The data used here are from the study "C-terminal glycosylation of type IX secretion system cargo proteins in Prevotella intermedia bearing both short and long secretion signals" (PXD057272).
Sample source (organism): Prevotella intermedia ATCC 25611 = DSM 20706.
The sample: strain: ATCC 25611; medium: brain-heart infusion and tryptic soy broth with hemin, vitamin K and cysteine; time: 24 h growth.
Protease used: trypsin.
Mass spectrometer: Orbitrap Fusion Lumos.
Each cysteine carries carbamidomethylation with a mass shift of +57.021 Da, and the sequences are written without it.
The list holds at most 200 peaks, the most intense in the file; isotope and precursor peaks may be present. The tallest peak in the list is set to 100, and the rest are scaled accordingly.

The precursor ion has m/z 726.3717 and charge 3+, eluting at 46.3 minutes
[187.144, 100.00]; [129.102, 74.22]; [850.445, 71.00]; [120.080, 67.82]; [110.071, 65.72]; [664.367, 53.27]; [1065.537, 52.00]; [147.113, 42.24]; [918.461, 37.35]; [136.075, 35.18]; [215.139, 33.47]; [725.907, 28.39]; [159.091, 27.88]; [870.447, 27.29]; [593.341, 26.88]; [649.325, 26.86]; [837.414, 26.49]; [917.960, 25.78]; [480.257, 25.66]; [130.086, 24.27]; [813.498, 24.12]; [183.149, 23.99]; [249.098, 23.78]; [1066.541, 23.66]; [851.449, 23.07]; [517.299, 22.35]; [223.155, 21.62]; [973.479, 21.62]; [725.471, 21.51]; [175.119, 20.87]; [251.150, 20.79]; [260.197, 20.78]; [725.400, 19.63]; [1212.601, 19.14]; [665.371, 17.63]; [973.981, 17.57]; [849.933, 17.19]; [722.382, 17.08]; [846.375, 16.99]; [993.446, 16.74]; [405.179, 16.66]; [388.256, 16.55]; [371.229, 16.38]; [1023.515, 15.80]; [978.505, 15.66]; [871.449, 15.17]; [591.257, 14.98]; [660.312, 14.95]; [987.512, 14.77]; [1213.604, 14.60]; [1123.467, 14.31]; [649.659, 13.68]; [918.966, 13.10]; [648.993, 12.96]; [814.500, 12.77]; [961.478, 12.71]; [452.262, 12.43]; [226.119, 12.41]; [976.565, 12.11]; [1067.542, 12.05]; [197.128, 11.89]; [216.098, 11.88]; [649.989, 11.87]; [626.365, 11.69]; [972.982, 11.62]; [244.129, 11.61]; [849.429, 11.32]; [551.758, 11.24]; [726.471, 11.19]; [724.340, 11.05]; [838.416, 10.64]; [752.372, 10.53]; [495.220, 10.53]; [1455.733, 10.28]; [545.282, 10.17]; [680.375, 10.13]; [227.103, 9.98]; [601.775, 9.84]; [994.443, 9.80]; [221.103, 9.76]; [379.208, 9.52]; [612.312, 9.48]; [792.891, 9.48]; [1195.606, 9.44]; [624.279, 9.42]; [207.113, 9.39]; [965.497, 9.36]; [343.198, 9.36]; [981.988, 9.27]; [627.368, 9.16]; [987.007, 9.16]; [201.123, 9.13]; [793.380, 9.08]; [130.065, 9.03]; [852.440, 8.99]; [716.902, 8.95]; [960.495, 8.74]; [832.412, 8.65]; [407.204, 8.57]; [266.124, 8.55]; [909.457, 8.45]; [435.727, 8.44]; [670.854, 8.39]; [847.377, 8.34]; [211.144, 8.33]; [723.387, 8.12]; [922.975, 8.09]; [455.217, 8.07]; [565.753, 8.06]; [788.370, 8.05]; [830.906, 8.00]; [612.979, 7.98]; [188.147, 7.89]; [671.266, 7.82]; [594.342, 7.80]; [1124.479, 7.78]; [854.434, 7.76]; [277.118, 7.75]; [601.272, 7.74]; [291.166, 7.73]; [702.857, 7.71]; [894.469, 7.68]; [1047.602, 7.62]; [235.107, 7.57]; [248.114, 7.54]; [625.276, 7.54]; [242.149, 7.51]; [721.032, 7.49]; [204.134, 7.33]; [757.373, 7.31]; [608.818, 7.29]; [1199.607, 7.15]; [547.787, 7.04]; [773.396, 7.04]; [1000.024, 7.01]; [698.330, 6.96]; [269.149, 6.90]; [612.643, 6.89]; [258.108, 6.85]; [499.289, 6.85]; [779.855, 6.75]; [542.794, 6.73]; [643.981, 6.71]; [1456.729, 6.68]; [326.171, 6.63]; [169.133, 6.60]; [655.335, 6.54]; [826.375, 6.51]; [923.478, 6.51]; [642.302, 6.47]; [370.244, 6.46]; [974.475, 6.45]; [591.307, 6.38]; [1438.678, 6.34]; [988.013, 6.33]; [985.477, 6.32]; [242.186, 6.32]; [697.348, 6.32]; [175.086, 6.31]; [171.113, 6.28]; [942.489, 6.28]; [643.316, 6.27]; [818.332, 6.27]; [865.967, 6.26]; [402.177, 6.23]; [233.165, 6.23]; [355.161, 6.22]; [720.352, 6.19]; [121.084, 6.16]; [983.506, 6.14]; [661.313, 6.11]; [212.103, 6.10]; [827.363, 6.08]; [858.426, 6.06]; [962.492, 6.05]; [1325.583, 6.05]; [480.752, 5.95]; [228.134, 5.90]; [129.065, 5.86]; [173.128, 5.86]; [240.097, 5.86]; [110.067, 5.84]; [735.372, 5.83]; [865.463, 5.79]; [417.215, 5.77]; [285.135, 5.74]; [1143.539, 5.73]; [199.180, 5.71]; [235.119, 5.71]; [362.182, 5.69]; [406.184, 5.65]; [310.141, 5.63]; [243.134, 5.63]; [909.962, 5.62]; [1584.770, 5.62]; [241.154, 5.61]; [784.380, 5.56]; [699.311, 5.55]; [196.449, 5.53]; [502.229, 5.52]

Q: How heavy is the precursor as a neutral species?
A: The value is 2176.093 Da, the product of (m/z − 1.00728) and 3.

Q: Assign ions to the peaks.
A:
147.113	y1 +K
260.197	y2 +I
388.256	y3 +Q
517.299	y4 +E
664.367	y5 +F
850.445	y6 +W
978.505	y7 +Q
1065.537	y8 +S
1212.601	y9 +F
670.854	y10++ +K
1455.733	y11 +D
1584.770	y12 +E
792.891	y12++
849.429	y13++ +I
917.960	y14++ +H
612.312	y14+++
981.988	y15++ +Q
215.139	b2 +TL
343.198	b3 +Q
480.257	b4 +H
593.341	b5 +I
722.382	b6 +E
837.414	b7 +D
965.497	b8 +K
1199.607	b10 +FS
757.373	b12++ +QW
830.906	b13++ +F
129.102	y1-H2O
130.086	y1-NH3
242.186	y2-H2O
370.244	y3-H2O
371.229	y3-NH3
499.289	y4-H2O
417.215	y6-NH3++
960.495	y7-H2O
961.478	y7-NH3
480.752	y7-H2O++
784.380	y12-NH3++
972.982	y15-H2O++
973.479	y15-NH3++
197.128	b2-H2O
326.171	b3-NH3
547.787	b9-H2O++
591.307	b10-H2O++
655.335	b11-H2O++
187.144	a2
452.262	a4
207.113	internal FS-CO
216.098	internal SQ
223.155	internal HI-CO
235.107	internal FS
240.097	internal EQ-H2O
242.149	internal LQ
243.134	internal IE
244.129	internal DK
251.150	internal HI
258.108	internal EQ
266.124	internal QH
277.118	internal FE
379.208	internal LQH
402.177	internal SQW
405.179	internal FEQ
495.220	internal HIED
591.257	internal QWFE
110.071	immonium H
120.080	immonium F
159.091	immonium W
121.084	immonium F M+1
188.147	a2 M+1
406.184	internal FEQ M+1
594.342	b5 M+1
612.643	y14+++ M+1
612.979	y14+++ M+2
665.371	y5 M+1
723.387	b6 M+1
838.416	b7 M+1
849.933	y13++ M+1
851.449	y6 M+1
918.461	y14++ M+1
918.966	y14++ M+2
973.981	y15-NH3++ M+1
974.475	y15-NH3++ M+2
1066.541	y8 M+1
1067.542	y8 M+2
1213.604	y9 M+1
1456.729	y11 M+1

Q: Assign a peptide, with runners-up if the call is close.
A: TLQHIEDKFSQWFEQIK
Confidence: almost certain
Could also be: none found